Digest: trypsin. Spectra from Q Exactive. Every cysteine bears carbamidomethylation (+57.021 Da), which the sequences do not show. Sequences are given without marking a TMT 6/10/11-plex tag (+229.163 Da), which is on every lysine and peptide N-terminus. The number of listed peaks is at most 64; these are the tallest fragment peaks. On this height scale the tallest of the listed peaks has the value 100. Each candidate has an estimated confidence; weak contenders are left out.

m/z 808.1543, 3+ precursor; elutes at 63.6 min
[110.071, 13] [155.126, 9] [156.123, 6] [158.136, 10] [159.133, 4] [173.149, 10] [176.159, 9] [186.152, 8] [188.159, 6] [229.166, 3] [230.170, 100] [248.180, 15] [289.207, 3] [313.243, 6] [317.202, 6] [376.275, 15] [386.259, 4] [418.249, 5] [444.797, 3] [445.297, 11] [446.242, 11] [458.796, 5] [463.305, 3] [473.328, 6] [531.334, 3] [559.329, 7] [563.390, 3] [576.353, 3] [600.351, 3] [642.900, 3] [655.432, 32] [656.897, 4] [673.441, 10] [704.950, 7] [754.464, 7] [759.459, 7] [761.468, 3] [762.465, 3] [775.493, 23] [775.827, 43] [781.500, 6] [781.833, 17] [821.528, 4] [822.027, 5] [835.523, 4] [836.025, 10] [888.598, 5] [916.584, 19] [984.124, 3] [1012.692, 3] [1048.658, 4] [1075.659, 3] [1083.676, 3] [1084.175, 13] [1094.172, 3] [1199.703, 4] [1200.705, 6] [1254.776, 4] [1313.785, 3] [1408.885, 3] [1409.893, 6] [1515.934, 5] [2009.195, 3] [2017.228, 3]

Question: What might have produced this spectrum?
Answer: SELKPGELKPLS(ph)K - 99%

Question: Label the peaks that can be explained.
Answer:
tag ion	230.170
a1	289.207
b1	317.202
y1	376.275
a2	418.249
y2-H3PO4	445.297
b2	446.242
b4 2+	458.796
a3	531.334
b3	559.329
y6-H3PO4 2+	563.390
b7 2+	600.351
y4-H3PO4	655.432
b8 2+	656.897
y9-H3PO4 2+	704.950
int. PGELK	754.464
parent-H3PO4 3+	775.493
parent-H3PO4 3+ isotope	775.827
b9 2+	835.523
b4	916.584
y5-H3PO4	1012.692
b7	1199.703
y9-H3PO4	1408.885
y9-H3PO4 isotope	1409.893

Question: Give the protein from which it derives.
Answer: Protein sprouty homolog 2 (SPRY2, O43597), residues 156 to 168.